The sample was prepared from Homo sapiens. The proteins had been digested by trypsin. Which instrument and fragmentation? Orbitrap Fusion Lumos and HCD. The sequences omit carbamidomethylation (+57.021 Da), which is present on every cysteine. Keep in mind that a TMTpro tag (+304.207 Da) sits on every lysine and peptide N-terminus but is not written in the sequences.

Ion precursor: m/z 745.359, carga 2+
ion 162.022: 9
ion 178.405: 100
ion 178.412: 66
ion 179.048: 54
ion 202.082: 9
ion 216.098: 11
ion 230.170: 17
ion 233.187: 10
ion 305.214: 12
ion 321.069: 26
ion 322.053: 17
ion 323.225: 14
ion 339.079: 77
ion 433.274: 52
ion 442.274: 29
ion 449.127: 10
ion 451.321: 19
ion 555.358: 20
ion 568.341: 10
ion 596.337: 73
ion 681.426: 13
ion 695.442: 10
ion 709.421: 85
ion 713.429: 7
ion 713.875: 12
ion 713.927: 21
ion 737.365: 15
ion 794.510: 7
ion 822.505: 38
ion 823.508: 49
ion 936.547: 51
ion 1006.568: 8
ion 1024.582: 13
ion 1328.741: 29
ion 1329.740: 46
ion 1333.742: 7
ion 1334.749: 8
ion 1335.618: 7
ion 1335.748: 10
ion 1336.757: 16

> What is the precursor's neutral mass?
Using (m/z − 1.00728) × 2, the mass is 1488.703 Da.

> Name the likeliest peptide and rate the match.
QYLINSQCC
Confidence: 99%

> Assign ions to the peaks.
179.048 (y1), 202.082 (int(NS)), 216.098 (int(SQ)), 305.214 (cleaved tag), 321.069 (y2-H2O), 339.079 (y2), 433.274 (b1), 449.127 (y3-H2O), 568.341 (a2), 596.337 (b2), 681.426 (a3), 709.421 (b3), 794.510 (a4), 822.505 (b4), 936.547 (b5)

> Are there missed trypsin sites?
Zero missed sites.

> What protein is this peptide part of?
Tumor necrosis factor receptor superfamily member 5 (CD40, P25942), residues 30 to 38.